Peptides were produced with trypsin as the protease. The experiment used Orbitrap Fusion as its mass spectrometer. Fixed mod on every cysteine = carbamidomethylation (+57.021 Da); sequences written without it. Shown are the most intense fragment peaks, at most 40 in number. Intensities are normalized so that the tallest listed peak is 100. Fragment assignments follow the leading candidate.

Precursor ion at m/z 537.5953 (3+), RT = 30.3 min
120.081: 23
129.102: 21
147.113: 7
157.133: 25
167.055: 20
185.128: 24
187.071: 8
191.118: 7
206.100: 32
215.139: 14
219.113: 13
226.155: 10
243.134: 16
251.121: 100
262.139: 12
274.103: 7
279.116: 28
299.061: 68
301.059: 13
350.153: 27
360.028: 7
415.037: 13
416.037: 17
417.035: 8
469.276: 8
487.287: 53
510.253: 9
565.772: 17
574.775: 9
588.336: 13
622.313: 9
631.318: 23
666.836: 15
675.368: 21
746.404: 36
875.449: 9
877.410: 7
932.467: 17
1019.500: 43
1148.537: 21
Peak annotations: 120.081 = imm. F, 129.102 = y1-H2O, 147.113 = y1, 157.133 = internal AL-CO, 185.128 = internal AL, 187.071 = internal GE, 191.118 = internal FA-CO, 215.139 = internal LE-CO, 219.113 = internal FA, 226.155 = internal PK, 243.134 = internal LE, 251.121 = a2, 262.139 = y2, 274.103 = internal ESG, 279.116 = b2, 350.153 = b3, 469.276 = y4-H2O, 487.287 = y4, 510.253 = y10++, 565.772 = y11-H2O++, 574.775 = y11++, 588.336 = y5, 622.313 = y12-H2O++, 631.318 = y12++, 666.836 = y13++, 675.368 = y6, 746.404 = y7, 875.449 = y8, 932.467 = y9, 1019.500 = y10, 1148.537 = y11
Top hit: MFALESGEASTPKDK, 99%
Elemental formula: C69H111N17O25S
Calculated monoisotopic mass: 1609.7658 Da
Precursor mass error: -1.1 ppm
Matched intensity: 78%
Backbone bonds with an ion: 12 of 14
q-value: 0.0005